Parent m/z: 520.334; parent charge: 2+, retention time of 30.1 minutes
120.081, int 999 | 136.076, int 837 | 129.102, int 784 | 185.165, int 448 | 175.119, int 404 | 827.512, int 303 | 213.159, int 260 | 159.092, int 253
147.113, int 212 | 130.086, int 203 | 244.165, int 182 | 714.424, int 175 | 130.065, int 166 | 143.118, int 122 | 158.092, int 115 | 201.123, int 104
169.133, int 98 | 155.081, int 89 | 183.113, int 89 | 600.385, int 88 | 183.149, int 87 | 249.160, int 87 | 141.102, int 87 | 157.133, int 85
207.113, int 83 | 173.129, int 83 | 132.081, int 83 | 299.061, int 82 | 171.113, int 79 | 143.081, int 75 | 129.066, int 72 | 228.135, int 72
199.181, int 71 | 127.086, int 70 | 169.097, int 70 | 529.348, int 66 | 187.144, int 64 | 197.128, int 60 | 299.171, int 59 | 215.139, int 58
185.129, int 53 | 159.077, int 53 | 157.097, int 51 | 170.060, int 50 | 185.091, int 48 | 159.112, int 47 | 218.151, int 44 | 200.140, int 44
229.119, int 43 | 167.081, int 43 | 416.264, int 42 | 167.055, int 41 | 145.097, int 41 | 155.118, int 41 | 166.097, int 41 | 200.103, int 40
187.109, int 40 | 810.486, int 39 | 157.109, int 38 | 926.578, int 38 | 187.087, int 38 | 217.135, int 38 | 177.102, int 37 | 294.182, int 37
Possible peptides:
  IVLNALQLR: 99%
Elemental formula: C47H86N14O12 | Calculated mass: 1038.6550 Da | Share of listed intensity explained: 25% | Bond coverage: 7 of 8 | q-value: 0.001 | Residues whose order the peaks leave open: Q7-L8
Fragment assignments: {"157.11": "y1-H2O", "158.09": "y1-NH3", "175.12": "y1", "185.17": "a2", "213.16": "b2", "299.17": "int(LNA)", "416.26": "y3", "529.35": "y4", "600.39": "y5", "714.42": "y6", "810.49": "y7-NH3", "827.51": "y7", "926.58": "y8"}

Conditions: Sample details: organism: polyphosphate accumulating organism enrichment (Ca. Accumulibacter, Dechloromonas); material: extracellular polymeric substances of enrichment biomass; treatment: 13C-acetate labelling; medium: mineral medium with acetate and yeast extract; setting: anaerobic-aerobic sequencing batch reactor, end of aerobic phase; extract: alkaline EPS extraction (0.1 M NaOH, 80 °C). Digestion was done with trypsin. Spectra from Q Exactive, fragmentation method HCD.